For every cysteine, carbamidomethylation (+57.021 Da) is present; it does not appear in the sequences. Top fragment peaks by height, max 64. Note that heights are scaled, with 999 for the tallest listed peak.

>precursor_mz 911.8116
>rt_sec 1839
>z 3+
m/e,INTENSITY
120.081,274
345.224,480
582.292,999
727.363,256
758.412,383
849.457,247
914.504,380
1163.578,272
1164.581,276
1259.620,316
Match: HNLALGGSVENAIVVDETGVLNADGLR, possible, 60%; else anything else, possible, 40%
Assignments: b(12)²⁺ 582.29 | y(3) 345.22 | y(7) 758.41 | y(9) 914.50 | y(12) 1259.62 | b(12) 13C 1164.58 | b(12) 1163.58 | b(9) 849.46

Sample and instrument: Recorded for this sample: material: biological traces on historical clothing; extract: SDS-PAGE single band, trypsin digest. The sample was digested using trypsin. Acquired on Orbitrap Astral.